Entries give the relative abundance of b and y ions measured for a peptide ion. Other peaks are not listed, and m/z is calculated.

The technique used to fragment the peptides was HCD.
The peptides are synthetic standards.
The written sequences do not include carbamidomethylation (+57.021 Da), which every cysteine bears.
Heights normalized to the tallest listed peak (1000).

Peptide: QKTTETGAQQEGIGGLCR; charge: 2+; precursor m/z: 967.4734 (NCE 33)
175.12 / 174 [y1]
257.16 / 186 [b2]
335.15 / 211 [y2]
358.21 / 279 [b3]
448.23 / 38 [y3]
459.26 / 49 [b4]
505.26 / 184 [y4]
562.28 / 1000 [y5]
588.30 / 46 [b5]
675.36 / 81 [y6]
732.38 / 870 [y7]
817.41 / 64 [b8]
861.42 / 511 [y8]
903.44 / 258 [y17^2+]
945.46 / 50 [b9]
989.48 / 530 [y9]
1117.54 / 553 [y10]
1188.58 / 373 [y11]
1202.56 / 51 [b11]
1245.60 / 916 [y12]
1346.65 / 976 [y13]
1475.69 / 339 [y14]
1576.74 / 316 [y15]
1677.79 / 457 [y16]

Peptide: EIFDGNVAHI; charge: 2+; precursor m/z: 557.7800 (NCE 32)
132.10 / 169 [y1]
243.13 / 305 [b2]
269.16 / 1000 [y2]
340.20 / 537 [y3]
436.72 / 61 [y8^2+]
439.27 / 169 [y4]
553.31 / 81 [y5]
610.33 / 703 [y6]
725.36 / 717 [y7]
872.43 / 883 [y8]
983.46 / 209 [b9]

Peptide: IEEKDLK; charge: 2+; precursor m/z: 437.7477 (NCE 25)
147.11 / 676 [y1]
260.20 / 71 [y2]
381.21 / 360 [y6^2+]
728.38 / 214 [b6]
761.40 / 1000 [y6]

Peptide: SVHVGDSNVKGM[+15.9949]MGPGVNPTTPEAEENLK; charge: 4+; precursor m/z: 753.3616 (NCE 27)
147.11 / 53 [y1]
187.11 / 28 [b2]
324.17 / 283 [b3]
374.24 / 42 [y3]
423.24 / 187 [b4]
465.23 / 721 [y8^2+]
480.26 / 25 [b5]
503.28 / 41 [y4]
504.90 / 40 [b15^3+]
515.76 / 141 [y9^2+]
523.91 / 30 [b16^3+]
540.78 / 30 [b11^2+]
556.93 / 32 [b17^3+]
566.28 / 41 [y10^2+]
594.95 / 24 [b18^3+]
595.28 / 108 [b6]
614.81 / 198 [y11^2+]
632.33 / 66 [y5]
660.98 / 45 [b20^3+]
679.81 / 75 [b13^2+]
682.32 / 39 [b7]
703.36 / 166 [y6]
708.32 / 197 [b14^2+]
721.36 / 54 [y13^2+]
785.36 / 257 [b16^2+]
796.36 / 41 [b8]
832.40 / 102 [y7]
834.90 / 328 [b17^2+]
891.92 / 675 [b18^2+]
892.43 / 596 [y17^2+]
895.43 / 125 [b9]
896.43 / 63 [y26^3+]
929.46 / 1000 [y8]
1030.51 / 252 [y9]
1041.49 / 74 [b21^2+]
1228.61 / 122 [y11]

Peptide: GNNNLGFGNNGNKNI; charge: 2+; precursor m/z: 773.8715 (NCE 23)
246.14 / 10 [y2]
400.16 / 8 [b4]
513.24 / 27 [b5]
688.34 / 13 [y13^2+]
708.32 / 27 [b14^2+]
717.33 / 8 [b7]
773.39 / 1000 [y7]
830.41 / 22 [y8]
977.48 / 13 [y9]
1034.50 / 56 [y10]
1147.59 / 16 [y11]
1261.63 / 10 [y12]